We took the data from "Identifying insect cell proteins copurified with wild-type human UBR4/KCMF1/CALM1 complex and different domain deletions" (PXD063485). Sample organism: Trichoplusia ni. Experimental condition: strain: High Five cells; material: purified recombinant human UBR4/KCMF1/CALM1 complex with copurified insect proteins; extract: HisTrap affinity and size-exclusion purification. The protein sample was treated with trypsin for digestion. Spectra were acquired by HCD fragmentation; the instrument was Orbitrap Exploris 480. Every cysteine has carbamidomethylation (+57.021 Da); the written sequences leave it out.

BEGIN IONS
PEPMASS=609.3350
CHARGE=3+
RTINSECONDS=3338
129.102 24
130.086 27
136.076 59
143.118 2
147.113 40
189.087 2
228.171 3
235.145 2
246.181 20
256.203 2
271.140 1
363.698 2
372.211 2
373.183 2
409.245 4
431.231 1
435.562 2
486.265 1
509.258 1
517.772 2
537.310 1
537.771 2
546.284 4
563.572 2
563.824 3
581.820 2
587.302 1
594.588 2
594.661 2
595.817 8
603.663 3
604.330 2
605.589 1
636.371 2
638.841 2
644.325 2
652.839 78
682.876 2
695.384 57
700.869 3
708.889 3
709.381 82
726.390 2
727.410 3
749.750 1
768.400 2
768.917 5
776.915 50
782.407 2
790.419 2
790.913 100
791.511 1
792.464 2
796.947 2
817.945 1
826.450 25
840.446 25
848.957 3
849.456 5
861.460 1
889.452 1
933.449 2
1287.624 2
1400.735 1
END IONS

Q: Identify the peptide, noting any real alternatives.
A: SERLTRYQGVNLYVK
Probability correct: 99%

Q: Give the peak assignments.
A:
y(1)-H2O	129.102
y(1)-NH3	130.086
imm(Y)	136.076
y(1)	147.113
a(2)	189.087
y(2)-H2O	228.171
y(2)	246.181
internal-GVN	271.140
b(6)-NH3++	363.698
b(6)++	372.211
b(3)	373.183
y(3)	409.245
b(4)	486.265
b(8)-NH3++	509.258
b(8)++	517.772
y(13)+++	537.310
b(9)-NH3++	537.771
b(9)++	546.284
b(10)-NH3++	587.302
b(10)++	595.817
prec-NH3+++	603.663
y(5)	636.371
b(11)-NH3++	644.325
b(11)++	652.839
b(12)-NH3++	700.869
b(12)++	709.381
b(6)-NH3	726.390
y(12)++	727.410
b(13)++	790.913
y(7)	792.464
y(13)-NH3++	796.947
b(14)++	840.446
b(7)-NH3	889.452
b(12)-NH3	1400.735